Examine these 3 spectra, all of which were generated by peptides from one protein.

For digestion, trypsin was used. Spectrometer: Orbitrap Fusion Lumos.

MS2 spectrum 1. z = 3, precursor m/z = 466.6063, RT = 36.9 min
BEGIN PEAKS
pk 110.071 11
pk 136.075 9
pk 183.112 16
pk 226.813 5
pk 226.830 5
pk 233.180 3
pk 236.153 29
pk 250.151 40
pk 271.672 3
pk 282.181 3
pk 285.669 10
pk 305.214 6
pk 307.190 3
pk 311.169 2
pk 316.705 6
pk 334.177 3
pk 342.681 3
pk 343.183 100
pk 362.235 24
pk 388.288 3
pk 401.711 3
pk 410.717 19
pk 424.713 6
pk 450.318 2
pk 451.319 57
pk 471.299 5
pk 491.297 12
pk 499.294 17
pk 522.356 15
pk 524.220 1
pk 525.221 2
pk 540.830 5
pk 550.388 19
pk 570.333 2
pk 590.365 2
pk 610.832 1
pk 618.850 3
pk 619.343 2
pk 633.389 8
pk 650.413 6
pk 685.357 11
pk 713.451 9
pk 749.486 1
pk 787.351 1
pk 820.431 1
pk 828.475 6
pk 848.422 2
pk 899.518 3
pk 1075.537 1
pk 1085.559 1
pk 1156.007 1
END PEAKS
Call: [+304.2071]-GHADYVK[+304.2071]
ID confidence: confident, 99%
Matched peaks:
BEGIN PEAKS
pk 110.071 11 H immonium
pk 136.075 9 Y immonium
pk 183.112 16 n/a
pk 226.813 5 n/a
pk 226.830 5 n/a
pk 233.180 3 n/a
pk 236.153 29 n/a
pk 250.151 40 b2++
pk 271.672 3 n/a
pk 282.181 3 n/a
pk 285.669 10 b3++
pk 305.214 6 whole tag
pk 307.190 3 n/a
pk 311.169 2 n/a
pk 316.705 6 n/a
pk 334.177 3 b4-H2O++
pk 342.681 3 n/a
pk 343.183 100 b4++
pk 362.235 24 b1+
pk 388.288 3 n/a
pk 401.711 3 n/a
pk 410.717 19 n/a
pk 424.713 6 b5++
pk 450.318 2 n/a
pk 451.319 57 y1+
pk 471.299 5 a2+
pk 491.297 12 n/a
pk 499.294 17 b2+
pk 522.356 15 n/a
pk 524.220 1 n/a
pk 525.221 2 n/a
pk 540.830 5 n/a
pk 550.388 19 y2+
pk 570.333 2 b3+
pk 590.365 2 n/a
pk 610.832 1 n/a
pk 618.850 3 n/a
pk 619.343 2 n/a
pk 633.389 8 n/a
pk 650.413 6 n/a
pk 685.357 11 b4+
pk 713.451 9 y3+
pk 749.486 1 n/a
pk 787.351 1 n/a
pk 820.431 1 a5+
pk 828.475 6 y4+
pk 848.422 2 b5+
pk 899.518 3 y5+
pk 1075.537 1 n/a
pk 1085.559 1 n/a
pk 1156.007 1 n/a
END PEAKS

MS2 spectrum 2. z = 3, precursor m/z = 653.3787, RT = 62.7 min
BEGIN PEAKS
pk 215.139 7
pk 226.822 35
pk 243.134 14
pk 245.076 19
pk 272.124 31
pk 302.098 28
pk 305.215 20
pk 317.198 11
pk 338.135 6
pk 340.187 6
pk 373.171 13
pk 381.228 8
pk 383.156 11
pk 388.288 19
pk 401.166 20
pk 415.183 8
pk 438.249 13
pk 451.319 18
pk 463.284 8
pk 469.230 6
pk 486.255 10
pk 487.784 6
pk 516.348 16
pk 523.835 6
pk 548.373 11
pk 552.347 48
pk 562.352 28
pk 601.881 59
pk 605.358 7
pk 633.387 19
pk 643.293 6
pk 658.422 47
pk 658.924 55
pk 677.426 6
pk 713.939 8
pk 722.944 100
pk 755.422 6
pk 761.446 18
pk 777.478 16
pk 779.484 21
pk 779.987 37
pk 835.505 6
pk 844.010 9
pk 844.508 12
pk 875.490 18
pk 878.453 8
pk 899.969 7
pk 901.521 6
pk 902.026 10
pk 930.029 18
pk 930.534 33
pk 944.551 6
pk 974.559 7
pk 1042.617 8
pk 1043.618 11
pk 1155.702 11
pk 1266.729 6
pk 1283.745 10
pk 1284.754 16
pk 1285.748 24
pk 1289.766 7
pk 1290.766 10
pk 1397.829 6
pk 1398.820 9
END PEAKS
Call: VGDEIEIVGIRPTQK[+304.2071]
ID confidence: confident, 99%
Matched peaks:
BEGIN PEAKS
pk 215.139 7 internal EI-CO
pk 226.822 35 n/a
pk 243.134 14 internal EI
pk 245.076 19 internal DE
pk 272.124 31 b3+
pk 302.098 28 internal GDE
pk 305.215 20 whole tag
pk 317.198 11 n/a
pk 338.135 6 n/a
pk 340.187 6 n/a
pk 373.171 13 a4+
pk 381.228 8 n/a
pk 383.156 11 b4-H2O+
pk 388.288 19 n/a
pk 401.166 20 b4+
pk 415.183 8 internal GDEI
pk 438.249 13 n/a
pk 451.319 18 y1+
pk 463.284 8 n/a
pk 469.230 6 n/a
pk 486.255 10 n/a
pk 487.784 6 n/a
pk 516.348 16 n/a
pk 523.835 6 y6++
pk 548.373 11 n/a
pk 552.347 48 y7++
pk 562.352 28 y2-NH3+
pk 601.881 59 y8++
pk 605.358 7 n/a
pk 633.387 19 n/a
pk 643.293 6 b6+
pk 658.422 47 y9++
pk 658.924 55 y9++ M+1
pk 677.426 6 n/a
pk 713.939 8 y10-H2O++
pk 722.944 100 y10++
pk 755.422 6 n/a
pk 761.446 18 n/a
pk 777.478 16 y4+
pk 779.484 21 y11++
pk 779.987 37 y11++ M+1
pk 835.505 6 n/a
pk 844.010 9 y12++
pk 844.508 12 y12++ M+1
pk 875.490 18 n/a
pk 878.453 8 n/a
pk 899.969 7 n/a
pk 901.521 6 y13++
pk 902.026 10 y13++ M+1
pk 930.029 18 y14++
pk 930.534 33 y14++ M+1
pk 944.551 6 n/a
pk 974.559 7 n/a
pk 1042.617 8 n/a
pk 1043.618 11 n/a
pk 1155.702 11 n/a
pk 1266.729 6 n/a
pk 1283.745 10 n/a
pk 1284.754 16 n/a
pk 1285.748 24 n/a
pk 1289.766 7 n/a
pk 1290.766 10 n/a
pk 1397.829 6 n/a
pk 1398.820 9 n/a
END PEAKS

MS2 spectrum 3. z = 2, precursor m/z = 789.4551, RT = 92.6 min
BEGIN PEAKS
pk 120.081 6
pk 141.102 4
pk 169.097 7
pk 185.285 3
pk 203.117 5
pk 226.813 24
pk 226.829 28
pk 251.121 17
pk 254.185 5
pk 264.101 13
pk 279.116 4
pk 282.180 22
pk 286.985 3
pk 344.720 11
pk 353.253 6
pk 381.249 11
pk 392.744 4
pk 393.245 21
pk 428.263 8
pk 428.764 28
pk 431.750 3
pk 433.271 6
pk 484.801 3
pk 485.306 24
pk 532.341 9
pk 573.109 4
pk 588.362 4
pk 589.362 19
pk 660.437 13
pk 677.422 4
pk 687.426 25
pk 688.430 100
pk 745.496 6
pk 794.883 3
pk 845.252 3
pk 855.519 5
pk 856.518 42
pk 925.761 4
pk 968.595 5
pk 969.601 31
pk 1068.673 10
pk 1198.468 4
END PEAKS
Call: [+304.2071]-QVGVPALVVFMN
ID confidence: confident, 99%
Matched peaks:
BEGIN PEAKS
pk 120.081 6 F immonium
pk 141.102 4 internal PA-CO
pk 169.097 7 internal PA
pk 185.285 3 n/a
pk 203.117 5 n/a
pk 226.813 24 n/a
pk 226.829 28 n/a
pk 251.121 17 internal FM-CO
pk 254.185 5 n/a
pk 264.101 13 y2+
pk 279.116 4 internal FM
pk 282.180 22 internal PAL
pk 286.985 3 n/a
pk 344.720 11 n/a
pk 353.253 6 n/a
pk 381.249 11 internal VPAL
pk 392.744 4 n/a
pk 393.245 21 n/a
pk 428.263 8 n/a
pk 428.764 28 n/a
pk 431.750 3 n/a
pk 433.271 6 b1+
pk 484.801 3 n/a
pk 485.306 24 n/a
pk 532.341 9 b2+
pk 573.109 4 n/a
pk 588.362 4 n/a
pk 589.362 19 b3+
pk 660.437 13 a4+
pk 677.422 4 n/a
pk 687.426 25 n/a
pk 688.430 100 b4+
pk 745.496 6 n/a
pk 794.883 3 n/a
pk 845.252 3 n/a
pk 855.519 5 n/a
pk 856.518 42 b6+
pk 925.761 4 n/a
pk 968.595 5 n/a
pk 969.601 31 b7+
pk 1068.673 10 b8+
pk 1198.468 4 n/a
END PEAKS

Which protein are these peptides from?
Elongation factor Tu (tuf, Q6MJ00).

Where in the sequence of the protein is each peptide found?
GHADYVK (84-90), QVGVPALVVFMN (125-136), VGDEIEIVGIRPTQK (241-255).

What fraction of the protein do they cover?
34 out of 396 residues (9%).